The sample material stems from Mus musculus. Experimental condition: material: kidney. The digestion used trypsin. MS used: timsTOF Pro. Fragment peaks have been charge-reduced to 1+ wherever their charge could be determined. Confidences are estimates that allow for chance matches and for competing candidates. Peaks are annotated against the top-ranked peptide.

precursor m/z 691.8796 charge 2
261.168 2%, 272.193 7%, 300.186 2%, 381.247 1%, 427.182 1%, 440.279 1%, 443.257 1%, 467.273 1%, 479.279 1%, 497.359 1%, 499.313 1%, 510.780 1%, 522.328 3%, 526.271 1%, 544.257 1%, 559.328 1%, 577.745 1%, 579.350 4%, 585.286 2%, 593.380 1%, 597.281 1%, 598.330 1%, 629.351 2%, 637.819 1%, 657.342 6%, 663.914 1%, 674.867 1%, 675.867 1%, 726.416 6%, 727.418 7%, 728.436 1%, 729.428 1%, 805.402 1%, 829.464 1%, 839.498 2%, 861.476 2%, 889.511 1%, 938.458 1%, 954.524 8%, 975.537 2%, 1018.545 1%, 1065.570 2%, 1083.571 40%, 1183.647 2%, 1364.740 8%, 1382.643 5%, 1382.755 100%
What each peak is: 579.350 (y5), 726.416 (y6 +F), 839.498 (y7 +L), 954.524 (y8 +D), 1083.571 (y9 +E), 300.186 (b2 +K[Lactyl]V), 544.257 (b4 +ED), 657.342 (b5 +L), 1018.545 (b8 +FLT), 1065.570 (y9-H2O), 272.193 (a2), 629.351 (a5), 1382.755 (precursor)
Sequence: K[Lactyl]VEDLFLTFAK (90%)
PTMs: lactylation on K1
Monoisotopic mass: 1381.7493 Da
Bond coverage: 6 of 10
Taxon: Mus musculus
Observed mass: 1381.745 Da
Stretches of unproven order: K1-V2, L7-T8, F9-K11